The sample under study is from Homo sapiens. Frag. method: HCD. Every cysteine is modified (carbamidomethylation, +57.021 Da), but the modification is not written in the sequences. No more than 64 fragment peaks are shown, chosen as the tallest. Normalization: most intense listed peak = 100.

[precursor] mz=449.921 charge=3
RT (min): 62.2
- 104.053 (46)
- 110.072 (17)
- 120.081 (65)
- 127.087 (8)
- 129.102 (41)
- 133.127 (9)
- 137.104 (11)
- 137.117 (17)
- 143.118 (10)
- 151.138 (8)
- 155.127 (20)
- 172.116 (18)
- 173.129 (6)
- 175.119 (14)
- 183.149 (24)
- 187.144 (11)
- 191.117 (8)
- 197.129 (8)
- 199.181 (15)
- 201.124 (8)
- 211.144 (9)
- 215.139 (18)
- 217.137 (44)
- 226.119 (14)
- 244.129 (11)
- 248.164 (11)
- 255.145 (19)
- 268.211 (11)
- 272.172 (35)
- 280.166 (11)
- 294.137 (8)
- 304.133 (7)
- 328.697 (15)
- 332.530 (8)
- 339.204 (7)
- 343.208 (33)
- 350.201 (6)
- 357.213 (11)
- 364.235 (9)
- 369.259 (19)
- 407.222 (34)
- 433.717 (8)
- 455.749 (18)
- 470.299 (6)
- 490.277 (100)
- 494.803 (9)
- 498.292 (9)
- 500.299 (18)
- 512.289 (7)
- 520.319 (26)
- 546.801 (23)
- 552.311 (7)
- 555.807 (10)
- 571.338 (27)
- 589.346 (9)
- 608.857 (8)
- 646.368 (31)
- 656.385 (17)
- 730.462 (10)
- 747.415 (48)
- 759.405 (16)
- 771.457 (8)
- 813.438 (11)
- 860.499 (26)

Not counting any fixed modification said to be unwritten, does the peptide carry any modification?
The answer is no.

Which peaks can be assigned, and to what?
mz,ion
104.053,Imm-M
120.081,Imm-F
175.119,y(1)
187.144,int(LT-CO)
197.129,int(LT-H2O)
215.139,int(LT)
217.137,a(2)
244.129,int(DK)
255.145,y(2)-NH3
272.172,y(2)
343.208,y(3)
357.213,int(LDK)
470.299,int(LDKL)
490.277,y(4)
494.803,y(9)^2
552.311,y(10)^2
589.346,y(5)
608.857,y(11)^2
646.368,y(6)
747.415,y(7)
759.405,b(7)
860.499,y(8)

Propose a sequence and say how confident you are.
MLDKLTGVFAPR
Reliability: firm, 99%

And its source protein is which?
Small ribosomal subunit protein eS4, X isoform (RPS4X, P62701), residues 19 to 30; it is shared, with other genes numbering 2.

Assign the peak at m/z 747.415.
m/z 747.415: y(7), the last 7 residues (TGVFAPR), charge 1+.